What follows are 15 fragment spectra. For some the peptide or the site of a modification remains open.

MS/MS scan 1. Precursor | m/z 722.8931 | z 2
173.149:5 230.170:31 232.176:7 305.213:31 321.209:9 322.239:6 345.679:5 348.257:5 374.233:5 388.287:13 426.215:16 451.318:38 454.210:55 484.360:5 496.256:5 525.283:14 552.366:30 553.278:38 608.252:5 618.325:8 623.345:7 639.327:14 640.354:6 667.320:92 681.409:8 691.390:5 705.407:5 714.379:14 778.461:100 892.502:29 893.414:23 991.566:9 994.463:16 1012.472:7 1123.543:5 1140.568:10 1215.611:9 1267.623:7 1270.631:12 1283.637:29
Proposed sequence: [+304.2071]-C[+45.9877]VNPETK[+304.2071]
Probability correct: 0.90
Other candidates: none in contention
Annotation: 305.213 (whole tag), 426.215 (a1), 451.318 (y1), 454.210 (b1), 525.283 (a2), 552.366 (y2), 553.278 (b2), 639.327 (a3), 667.320 (b3), 681.409 (y3), 714.379 (p-NH3^2+), 778.461 (y4), 892.502 (y5), 893.414 (b5), 991.566 (y6), 994.463 (b6)

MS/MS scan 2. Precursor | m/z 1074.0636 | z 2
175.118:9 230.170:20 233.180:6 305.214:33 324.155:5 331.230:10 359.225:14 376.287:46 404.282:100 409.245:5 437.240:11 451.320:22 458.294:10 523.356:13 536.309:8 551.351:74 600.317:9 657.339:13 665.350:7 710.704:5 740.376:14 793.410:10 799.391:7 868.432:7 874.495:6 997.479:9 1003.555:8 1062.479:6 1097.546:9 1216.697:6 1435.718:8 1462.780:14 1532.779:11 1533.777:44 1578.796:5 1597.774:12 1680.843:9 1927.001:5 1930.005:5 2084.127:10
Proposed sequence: [+304.2071]-VFPPEIVEQM[+15.9949]GC[+45.9877]K[+304.2071]
Probability correct: 0.90
Other candidates: none in contention
Annotation: 305.214 (whole tag), 324.155 (internal PPE), 376.287 (a1), 404.282 (b1), 437.240 (internal PPEI), 451.320 (y1), 523.356 (a2), 536.309 (internal PPEIV), 551.351 (b2), 600.317 (y2), 657.339 (y3), 665.350 (internal PPEIVE), 740.376 (y4-CH4SO), 868.432 (y5-CH4SO), 874.495 (b5), 997.479 (y6-CH4SO), 1435.718 (y10-CH4SO), 1532.779 (y11-CH4SO)

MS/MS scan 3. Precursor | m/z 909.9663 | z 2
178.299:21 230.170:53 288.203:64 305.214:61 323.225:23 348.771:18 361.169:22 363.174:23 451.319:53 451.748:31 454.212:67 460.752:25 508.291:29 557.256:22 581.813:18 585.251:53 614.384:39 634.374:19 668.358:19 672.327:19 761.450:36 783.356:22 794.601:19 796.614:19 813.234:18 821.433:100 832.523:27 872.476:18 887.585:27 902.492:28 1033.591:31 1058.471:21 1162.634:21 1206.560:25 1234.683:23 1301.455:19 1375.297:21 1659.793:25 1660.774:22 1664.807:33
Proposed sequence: [+304.2071]-C[+45.9877]MPTFQFYK[+304.2071]
Probability correct: 0.90
Other candidates: none in contention
Annotation: 305.214 (whole tag), 451.319 (y1), 454.212 (b1), 557.256 (a2), 585.251 (b2), 614.384 (y2), 761.450 (y3), 783.356 (b4), 872.476 (y4-NH3), 1058.471 (b6), 1234.683 (y7)

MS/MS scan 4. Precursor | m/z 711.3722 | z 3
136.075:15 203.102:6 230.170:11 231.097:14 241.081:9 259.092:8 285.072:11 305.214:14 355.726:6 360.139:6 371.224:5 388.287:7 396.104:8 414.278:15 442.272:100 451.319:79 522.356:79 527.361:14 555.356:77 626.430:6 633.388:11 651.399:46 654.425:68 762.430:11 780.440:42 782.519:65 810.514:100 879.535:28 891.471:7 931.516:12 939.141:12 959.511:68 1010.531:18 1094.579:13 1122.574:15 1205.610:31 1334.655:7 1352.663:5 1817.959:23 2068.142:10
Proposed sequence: [+304.2071]-HLVGVC[+45.9877]YTEEEAK[+304.2071]
Probability correct: 0.90
Other candidates: none in contention
Annotation: 136.075 (Imm-Y), 203.102 (internal TE-CO), 231.097 (internal TE), 241.081 (internal EE-H2O), 259.092 (internal EE), 305.214 (whole tag), 360.139 (internal TEE), 414.278 (a1), 442.272 (b1), 451.319 (y1), 522.356 (y2), 527.361 (a2), 555.356 (b2), 626.430 (a3), 633.388 (y3-H2O), 651.399 (y3), 654.425 (b3), 762.430 (y4-H2O), 780.440 (y4), 782.519 (a5), 810.514 (b5), 891.471 (y5-H2O), 931.516 (a6), 959.511 (b6), 1010.531 (y6), 1094.579 (a7), 1122.574 (b7), 1205.610 (b8-H2O), 1334.655 (b9-H2O), 1352.663 (b9)

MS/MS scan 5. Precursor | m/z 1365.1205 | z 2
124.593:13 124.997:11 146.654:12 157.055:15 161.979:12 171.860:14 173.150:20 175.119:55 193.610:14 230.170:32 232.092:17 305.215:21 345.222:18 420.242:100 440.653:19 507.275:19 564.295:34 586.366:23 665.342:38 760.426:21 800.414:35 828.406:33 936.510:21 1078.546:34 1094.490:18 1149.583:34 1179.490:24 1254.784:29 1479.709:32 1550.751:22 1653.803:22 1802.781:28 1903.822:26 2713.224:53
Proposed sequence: [+304.2071]-DSGTYTC[+45.9877]TASNEAGSSSSSAAVAVR
Probability correct: 0.90
Other candidates: none in contention
Annotation: 175.119 (y1), 232.092 (internal GSS), 305.215 (whole tag), 345.222 (y3), 420.242 (b1), 507.275 (b2), 564.295 (b3), 586.366 (y6), 665.342 (b4), 760.426 (y8), 800.414 (a5), 828.406 (b5), 1078.546 (y12), 1149.583 (y13), 1179.490 (b8), 1479.709 (y16), 1550.751 (y17)

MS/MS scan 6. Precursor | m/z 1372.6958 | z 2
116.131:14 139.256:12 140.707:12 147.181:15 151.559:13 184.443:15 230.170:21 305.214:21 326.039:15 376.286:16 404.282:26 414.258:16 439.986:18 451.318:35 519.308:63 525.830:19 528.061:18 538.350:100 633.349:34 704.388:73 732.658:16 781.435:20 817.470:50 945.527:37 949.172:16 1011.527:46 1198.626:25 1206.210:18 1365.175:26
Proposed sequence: [+304.2071]-VDNALQSGNSQESVTEQDSK[+304.2071]
Probability correct: 0.99
Other candidates: none in contention
Annotation: 305.214 (whole tag), 376.286 (a1), 404.282 (b1), 451.318 (y1), 519.308 (b2), 538.350 (y2), 633.349 (b3), 704.388 (b4), 781.435 (y4), 817.470 (b5), 945.527 (b6), 1011.527 (y6)

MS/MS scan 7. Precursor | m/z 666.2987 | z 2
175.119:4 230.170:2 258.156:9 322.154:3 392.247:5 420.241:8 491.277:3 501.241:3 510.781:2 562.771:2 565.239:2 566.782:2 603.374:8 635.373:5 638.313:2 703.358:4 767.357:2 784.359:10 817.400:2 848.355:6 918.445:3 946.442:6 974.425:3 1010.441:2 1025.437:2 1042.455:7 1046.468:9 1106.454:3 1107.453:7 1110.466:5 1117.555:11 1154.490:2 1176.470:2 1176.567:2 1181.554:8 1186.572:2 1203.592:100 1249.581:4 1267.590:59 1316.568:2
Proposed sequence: [+304.2071]-DAM[+15.9949]ENEM[+15.9949]R
Probability correct: 0.90
Other candidates: none in contention
Annotation: 175.119 (y1), 258.156 (y2-CH4SO), 322.154 (y2), 392.247 (a1), 420.241 (b1), 491.277 (b2), 501.241 (y4-CH4SO), 565.239 (y4), 638.313 (b3), 703.358 (b4-CH4SO), 767.357 (b4), 817.400 (b5-CH4SO), 848.355 (y7-CH4SO), 946.442 (b6-CH4SO), 1010.441 (b6)

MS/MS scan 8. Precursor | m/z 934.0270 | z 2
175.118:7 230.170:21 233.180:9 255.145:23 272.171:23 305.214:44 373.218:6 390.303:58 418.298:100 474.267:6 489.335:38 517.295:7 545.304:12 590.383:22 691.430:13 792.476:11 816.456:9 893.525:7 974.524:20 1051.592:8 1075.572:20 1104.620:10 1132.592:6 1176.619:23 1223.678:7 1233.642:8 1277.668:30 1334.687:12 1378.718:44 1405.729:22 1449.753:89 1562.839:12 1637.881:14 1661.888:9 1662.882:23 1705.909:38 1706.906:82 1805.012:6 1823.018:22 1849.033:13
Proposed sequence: [+304.2071]-IATTTTGTATVATTPR
Probability correct: 0.99
Other candidates: none in contention
Annotation: 175.118 (y1), 255.145 (y2-NH3), 272.171 (y2), 305.214 (whole tag), 373.218 (y3), 390.303 (a1), 418.298 (b1), 474.267 (y4), 489.335 (b2), 545.304 (y5), 590.383 (b3), 691.430 (b4), 792.476 (b5), 816.456 (y8), 893.525 (b6), 974.524 (y10), 1051.592 (b8), 1075.572 (y11), 1104.620 (b9-H2O), 1176.619 (y12), 1223.678 (b10), 1277.668 (y13), 1378.718 (y14), 1449.753 (y15)

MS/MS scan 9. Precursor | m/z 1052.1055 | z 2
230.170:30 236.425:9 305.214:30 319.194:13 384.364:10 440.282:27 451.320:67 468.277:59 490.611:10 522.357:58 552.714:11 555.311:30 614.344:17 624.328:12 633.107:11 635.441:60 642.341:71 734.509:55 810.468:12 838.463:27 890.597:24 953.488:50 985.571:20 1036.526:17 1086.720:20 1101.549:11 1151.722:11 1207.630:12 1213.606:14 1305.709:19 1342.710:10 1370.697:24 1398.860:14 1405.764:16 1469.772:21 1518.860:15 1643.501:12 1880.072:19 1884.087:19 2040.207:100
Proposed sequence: [+304.2071]-YSSPVDM[+15.9949]LGVVLAK[+304.2071]
Probability correct: 0.99
Other candidates: none in contention
Annotation: 305.214 (whole tag), 440.282 (a1), 451.320 (y1), 468.277 (b1), 522.357 (y2), 555.311 (b2), 614.344 (a3), 624.328 (b3-H2O), 635.441 (y3), 642.341 (b3), 734.509 (y4), 810.468 (a5), 838.463 (b5), 890.597 (y6), 953.488 (b6), 1036.526 (b7-CH4SO), 1086.720 (y8-CH4SO), 1213.606 (b8)

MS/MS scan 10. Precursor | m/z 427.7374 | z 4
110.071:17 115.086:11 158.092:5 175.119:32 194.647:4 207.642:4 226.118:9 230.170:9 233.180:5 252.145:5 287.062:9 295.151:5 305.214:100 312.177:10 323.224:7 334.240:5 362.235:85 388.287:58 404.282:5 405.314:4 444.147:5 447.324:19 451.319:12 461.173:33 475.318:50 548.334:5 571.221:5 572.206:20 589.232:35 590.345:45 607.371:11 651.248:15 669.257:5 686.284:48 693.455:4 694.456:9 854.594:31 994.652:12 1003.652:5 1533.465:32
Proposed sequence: [+304.2071]-GIDK[+304.2071]PQC[+45.9877]HR
Probability correct: 0.90
Other candidates: none in contention
Annotation: 110.071 (Imm-H), 158.092 (y1-NH3), 175.119 (y1), 226.118 (internal PQ), 287.062 (internal C[+45.9877]H), 295.151 (y2-NH3), 305.214 (whole tag), 312.177 (y2), 334.240 (a1), 362.235 (b1), 444.147 (y3-NH3), 447.324 (a2), 461.173 (y3), 475.318 (b2), 548.334 (internal DK[+304.2071]), 571.221 (y4-H2O), 572.206 (y4-NH3), 589.232 (y4), 590.345 (b3), 669.257 (y5-NH3), 686.284 (y5)

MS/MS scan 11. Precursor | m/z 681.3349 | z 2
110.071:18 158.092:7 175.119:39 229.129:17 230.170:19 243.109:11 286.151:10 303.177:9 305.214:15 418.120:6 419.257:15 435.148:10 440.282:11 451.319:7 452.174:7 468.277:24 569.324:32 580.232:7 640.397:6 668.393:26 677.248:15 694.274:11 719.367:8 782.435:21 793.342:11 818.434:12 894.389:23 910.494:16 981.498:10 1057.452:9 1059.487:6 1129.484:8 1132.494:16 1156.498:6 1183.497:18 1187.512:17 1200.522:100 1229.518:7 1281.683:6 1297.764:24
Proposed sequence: [+304.2071]-YTVNQC[+45.9877]QR
Probability correct: 0.90
Other candidates: none in contention
Annotation: 158.092 (y1-NH3), 175.119 (y1), 243.109 (internal NQ), 286.151 (y2-NH3), 303.177 (y2), 305.214 (whole tag), 435.148 (y3-NH3), 440.282 (a1), 452.174 (y3), 468.277 (b1), 569.324 (b2), 580.232 (y4), 640.397 (a3), 668.393 (b3), 677.248 (y5-NH3), 694.274 (y5), 782.435 (b4), 793.342 (y6), 894.389 (y7), 910.494 (b5), 1059.487 (b6)

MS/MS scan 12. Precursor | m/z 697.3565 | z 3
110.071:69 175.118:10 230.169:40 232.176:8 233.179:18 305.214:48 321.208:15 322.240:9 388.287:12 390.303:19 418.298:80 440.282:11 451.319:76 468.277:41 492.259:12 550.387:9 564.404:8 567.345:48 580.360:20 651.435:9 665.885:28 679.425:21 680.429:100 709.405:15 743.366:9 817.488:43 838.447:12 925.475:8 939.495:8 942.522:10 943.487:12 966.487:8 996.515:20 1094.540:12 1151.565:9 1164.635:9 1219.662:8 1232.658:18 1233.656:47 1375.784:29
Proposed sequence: [+304.2071]-YVLHC[+45.9877]QGTEEEK[+304.2071]
Probability correct: 0.90
Other candidates: none in contention
Annotation: 110.071 (Imm-H), 305.214 (whole tag), 440.282 (a1), 451.319 (y1), 468.277 (b1), 567.345 (b2), 580.360 (y2), 680.429 (b3), 709.405 (y3), 817.488 (b4), 838.447 (y4), 939.495 (y5), 966.487 (b5), 996.515 (y6), 1094.540 (b6), 1151.565 (b7)

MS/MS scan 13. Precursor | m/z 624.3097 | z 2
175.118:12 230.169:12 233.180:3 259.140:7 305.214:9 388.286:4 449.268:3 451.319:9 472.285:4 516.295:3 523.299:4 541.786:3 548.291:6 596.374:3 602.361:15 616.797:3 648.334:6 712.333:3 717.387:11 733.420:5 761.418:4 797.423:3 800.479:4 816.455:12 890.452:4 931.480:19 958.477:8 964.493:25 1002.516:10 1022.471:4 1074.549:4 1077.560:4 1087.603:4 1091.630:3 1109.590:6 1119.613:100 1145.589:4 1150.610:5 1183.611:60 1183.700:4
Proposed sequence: [+304.2071]-M[+15.9949]MEIM[+15.9949]TR
Probability correct: 0.50
Other candidates: [+304.2071]-MM[+15.9949]EIM[+15.9949]TR - 0.35
The fragments leave the site open.
Annotation (top candidate): 175.118 (y1), 259.140 (y2-NH3), 305.214 (whole tag), 472.285 (y4-CH4SO), 648.334 (b3-CH4SO), 712.333 (b3), 761.418 (b4-CH4SO)

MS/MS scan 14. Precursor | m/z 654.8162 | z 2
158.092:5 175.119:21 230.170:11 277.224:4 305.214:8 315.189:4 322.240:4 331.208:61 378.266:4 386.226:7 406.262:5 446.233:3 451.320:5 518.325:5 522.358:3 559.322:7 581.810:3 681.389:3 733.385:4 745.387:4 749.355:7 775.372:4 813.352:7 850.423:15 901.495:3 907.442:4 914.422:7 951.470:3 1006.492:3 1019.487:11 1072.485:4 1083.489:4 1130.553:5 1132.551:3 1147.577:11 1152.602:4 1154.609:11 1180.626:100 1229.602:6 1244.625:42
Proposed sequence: [+304.2071]-TM[+15.9949]M[+15.9949]YDGVR
Probability correct: 0.99
Other candidates: none in contention
Annotation: 158.092 (y1-NH3), 175.119 (y1), 305.214 (whole tag), 331.208 (y3), 378.266 (a1), 406.262 (b1), 446.233 (y4), 914.422 (b5-CH4SO)

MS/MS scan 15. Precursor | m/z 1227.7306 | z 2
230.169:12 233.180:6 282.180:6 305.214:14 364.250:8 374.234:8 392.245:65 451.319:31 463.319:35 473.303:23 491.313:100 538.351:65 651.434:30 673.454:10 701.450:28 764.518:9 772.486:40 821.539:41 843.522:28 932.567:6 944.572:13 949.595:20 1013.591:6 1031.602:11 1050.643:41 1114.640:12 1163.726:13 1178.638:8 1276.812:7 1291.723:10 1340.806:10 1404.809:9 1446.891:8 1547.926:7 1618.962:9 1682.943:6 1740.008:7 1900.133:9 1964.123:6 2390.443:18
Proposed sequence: [+304.2071]-SVPLAATSM[+15.9949]LITQGLISK[+304.2071]
Probability correct: 0.99
Other candidates: none in contention
Annotation: 282.180 (internal PLA), 305.214 (whole tag), 364.250 (a1), 392.245 (b1), 451.319 (y1), 463.319 (a2), 473.303 (b2-H2O), 491.313 (b2), 538.351 (y2), 651.434 (y3), 673.454 (a4), 701.450 (b4), 764.518 (y4), 772.486 (b5), 821.539 (y5), 843.522 (b6), 932.567 (y6-NH3), 944.572 (b7), 949.595 (y6), 1013.591 (b8-H2O), 1031.602 (b8), 1050.643 (y7), 1114.640 (b9-CH4SO), 1163.726 (y8), 1178.638 (b9), 1276.812 (y9), 1291.723 (b10), 1340.806 (b11-CH4SO), 1404.809 (b11), 1547.926 (y12-CH4SO), 1618.962 (y13-CH4SO), 1740.008 (b15-CH4SO), 1900.133 (y16-CH4SO), 1964.123 (y16)

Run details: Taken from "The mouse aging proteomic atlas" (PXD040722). Sample species: Mus musculus. The digest was prepared with trypsin. Instrument used: Orbitrap Fusion Lumos.